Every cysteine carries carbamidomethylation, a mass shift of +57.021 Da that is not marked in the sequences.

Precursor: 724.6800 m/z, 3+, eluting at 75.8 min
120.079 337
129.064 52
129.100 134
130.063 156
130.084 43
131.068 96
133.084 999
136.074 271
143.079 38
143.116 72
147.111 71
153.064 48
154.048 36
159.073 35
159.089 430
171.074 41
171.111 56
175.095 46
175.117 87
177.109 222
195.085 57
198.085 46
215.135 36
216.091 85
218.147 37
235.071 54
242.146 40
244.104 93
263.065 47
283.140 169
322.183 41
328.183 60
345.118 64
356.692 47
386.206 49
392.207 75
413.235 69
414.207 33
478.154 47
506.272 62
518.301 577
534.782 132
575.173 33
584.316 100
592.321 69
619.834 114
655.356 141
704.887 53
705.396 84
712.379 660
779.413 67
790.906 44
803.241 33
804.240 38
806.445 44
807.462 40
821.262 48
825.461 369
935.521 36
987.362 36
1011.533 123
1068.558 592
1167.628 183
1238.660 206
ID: AGSM(+15.99)DNGDGIAVGWLGHPVFR
Assignment confidence: 99%
Modifications: oxidation on M4; Molecular formula: C95H142N28O29S; Theoretical neutral mass: 2171.0218 Da; Backbone bonds with an ion: 15 of 20; Residues the ladder does not order: A1-G2, S3-D5, G7-D8, P18-V19
Fragment annotation: y6 = 712.379, y9 = 1068.558, y4 = 518.301, W immonium = 159.089, y7 = 825.461, F immonium = 120.079, y11 = 1238.660, y10 = 1167.628, y5 = 655.356, y9^2 = 534.782, y8 = 1011.533, y11^2 = 619.834, y10^2 = 584.316, internal GW = 244.104, y1 = 175.117, internal GI-CO = 143.116, y7^2 = 413.235, b4-H2O = 345.118, y8^2 = 506.272, y5^2 = 328.183, internal GH = 195.085, internal GI = 171.111, internal SM(+15.99) = 235.071, y13^2 = 704.887, b2 = 129.064, b9 = 821.262, internal M(+15.99)D = 263.065, b5 = 478.154, y6^2 = 356.692, b3-H2O = 198.085, y15^2 = 790.906, y2 = 322.183, internal GIA = 242.146, b9-NH3 = 804.240, b11-H2O = 987.362, b6-NH3 = 575.173, internal AVGW = 414.207

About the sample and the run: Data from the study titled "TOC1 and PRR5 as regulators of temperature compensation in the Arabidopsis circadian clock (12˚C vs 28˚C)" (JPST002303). This one is from Arabidopsis thaliana. Protease for the digest: trypsin. The mass spectrometer used was Orbitrap Exploris 480, with HCD as the fragmentation method.